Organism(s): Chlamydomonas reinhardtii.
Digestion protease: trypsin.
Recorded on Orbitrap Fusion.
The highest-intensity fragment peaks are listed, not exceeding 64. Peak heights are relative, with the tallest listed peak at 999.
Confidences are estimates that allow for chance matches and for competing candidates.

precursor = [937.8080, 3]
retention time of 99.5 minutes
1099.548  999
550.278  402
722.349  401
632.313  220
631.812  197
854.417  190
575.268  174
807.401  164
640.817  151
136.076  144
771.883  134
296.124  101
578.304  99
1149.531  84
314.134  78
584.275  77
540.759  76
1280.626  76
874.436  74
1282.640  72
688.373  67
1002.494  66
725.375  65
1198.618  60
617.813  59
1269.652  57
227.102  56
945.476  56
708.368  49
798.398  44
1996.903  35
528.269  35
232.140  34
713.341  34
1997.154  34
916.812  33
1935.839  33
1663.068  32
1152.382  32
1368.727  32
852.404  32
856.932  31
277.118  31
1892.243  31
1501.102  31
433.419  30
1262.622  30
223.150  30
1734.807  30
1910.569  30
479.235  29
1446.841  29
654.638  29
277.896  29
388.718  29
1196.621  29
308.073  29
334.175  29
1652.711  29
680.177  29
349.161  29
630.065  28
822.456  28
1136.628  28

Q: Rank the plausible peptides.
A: AAGAHAVFEPESLYVAVPGAGEGSNVVGR, 0.99

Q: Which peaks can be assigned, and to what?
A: 232.14 [y2 +GR], 688.37 [y7], 874.44 [y9 +GE], 945.48 [y10 +A], 1002.49 [y11 +G], 1099.55 [y12 +P], 550.28 [y12++], 1198.62 [y13 +V], 1269.65 [y14 +A], 1368.73 [y15 +V], 479.24 [b6], 578.30 [b7 +V], 725.38 [b8 +F], 854.42 [b9 +E], 540.76 [b11++ +PE], 584.28 [b12++ +S], 1280.63 [b13 +L], 640.82 [b13++], 722.35 [b14++ +Y], 771.88 [b15++ +V], 807.40 [b16++ +A], 856.93 [b17++ +V], 1149.53 [b12-H2O], 575.27 [b12-H2O++], 1262.62 [b13-H2O], 631.81 [b13-H2O++], 713.34 [b14-H2O++], 798.40 [b16-H2O++], 227.10 [internal EP], 277.12 [internal FE], 296.12 [internal PES-H2O], 314.13 [internal PES], 334.18 [internal YVA], 136.08 [imm(Y)], 632.31 [b13-H2O++ isotope]

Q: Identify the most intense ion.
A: m/z 1099.548 is identified as y12, representing the last 12 residues (PGAGEGSNVVGR), charge 1+.